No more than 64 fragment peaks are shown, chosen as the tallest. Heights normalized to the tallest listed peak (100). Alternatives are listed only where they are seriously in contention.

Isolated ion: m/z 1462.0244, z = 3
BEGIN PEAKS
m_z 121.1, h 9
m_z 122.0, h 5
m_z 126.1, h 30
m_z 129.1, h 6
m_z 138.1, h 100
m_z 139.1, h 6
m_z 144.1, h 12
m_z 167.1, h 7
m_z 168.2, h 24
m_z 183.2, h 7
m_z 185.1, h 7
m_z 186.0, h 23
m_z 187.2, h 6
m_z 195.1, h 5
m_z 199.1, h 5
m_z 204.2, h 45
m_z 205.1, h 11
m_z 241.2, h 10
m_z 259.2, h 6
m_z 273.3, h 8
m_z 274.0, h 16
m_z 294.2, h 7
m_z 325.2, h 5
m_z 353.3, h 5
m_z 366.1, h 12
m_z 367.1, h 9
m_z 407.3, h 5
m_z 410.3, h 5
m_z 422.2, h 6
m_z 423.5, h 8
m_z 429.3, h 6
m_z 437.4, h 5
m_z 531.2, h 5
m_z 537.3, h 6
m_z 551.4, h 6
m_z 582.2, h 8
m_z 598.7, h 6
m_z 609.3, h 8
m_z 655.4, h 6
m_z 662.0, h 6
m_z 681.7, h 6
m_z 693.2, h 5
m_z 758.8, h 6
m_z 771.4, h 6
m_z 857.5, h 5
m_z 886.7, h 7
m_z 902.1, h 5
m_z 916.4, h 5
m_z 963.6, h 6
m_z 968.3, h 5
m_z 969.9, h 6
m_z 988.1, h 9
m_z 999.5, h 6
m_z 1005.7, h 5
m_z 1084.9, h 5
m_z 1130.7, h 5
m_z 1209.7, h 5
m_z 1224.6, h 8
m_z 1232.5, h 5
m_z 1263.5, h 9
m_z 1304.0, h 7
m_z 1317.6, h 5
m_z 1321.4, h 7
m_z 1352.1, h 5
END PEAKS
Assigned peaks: none
Suggested sequence: no reliable match

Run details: The sample comes from Mus musculus. These spectra were measured on Orbitrap Fusion Lumos. MS2 resolution: low (0.5 m/z tolerance).